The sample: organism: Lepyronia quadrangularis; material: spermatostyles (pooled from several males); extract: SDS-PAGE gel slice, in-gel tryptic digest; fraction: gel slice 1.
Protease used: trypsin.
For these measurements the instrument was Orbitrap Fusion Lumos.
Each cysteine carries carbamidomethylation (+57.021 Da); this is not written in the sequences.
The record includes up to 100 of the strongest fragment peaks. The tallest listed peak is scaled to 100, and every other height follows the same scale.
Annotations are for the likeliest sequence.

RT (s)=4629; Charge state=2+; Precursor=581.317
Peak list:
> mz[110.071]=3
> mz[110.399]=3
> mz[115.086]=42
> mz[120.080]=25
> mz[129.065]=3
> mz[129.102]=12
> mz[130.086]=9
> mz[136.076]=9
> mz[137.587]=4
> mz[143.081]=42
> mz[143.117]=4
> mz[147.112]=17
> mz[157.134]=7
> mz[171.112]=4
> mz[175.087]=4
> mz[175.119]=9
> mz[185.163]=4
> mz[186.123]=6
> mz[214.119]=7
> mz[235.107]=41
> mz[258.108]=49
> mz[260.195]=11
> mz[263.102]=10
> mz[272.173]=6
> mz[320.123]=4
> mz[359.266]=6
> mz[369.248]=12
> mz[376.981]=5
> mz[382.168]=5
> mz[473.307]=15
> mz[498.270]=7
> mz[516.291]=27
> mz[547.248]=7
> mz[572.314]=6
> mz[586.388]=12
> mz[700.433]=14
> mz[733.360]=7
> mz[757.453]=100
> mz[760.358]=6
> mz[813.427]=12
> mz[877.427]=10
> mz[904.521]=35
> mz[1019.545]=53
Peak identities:
mz,ion
147.112,y1 +K
260.195,y2 +L
359.266,y3 +V
473.307,y4 +N
586.388,y5 +L
700.433,y6 +N
757.453,y7 +G
904.521,y8 +F
1019.545,y9 +D
143.081,b2 +AA
258.108,b3 +D
129.102,y1-H2O
130.086,y1-NH3
115.086,a2
572.314,precursor-H2O²⁺
186.123,int. NV-CO
214.119,int. NV
235.107,int. DF-CO
263.102,int. DF
320.123,int. DFG
120.080,immonium F
Possible peptides: {"AADFGNLNVLK": "99%"}
Modifications: none; Formula: C52H84N14O16; Calculated monoisotopic mass: 1160.6190 Da; Share of listed intensity explained: 77%; Backbone bonds with an ion: 9 of 10; From protein: Cytosol aminopeptidase domain-containing protein (g.27273, A0A1B6GLC1)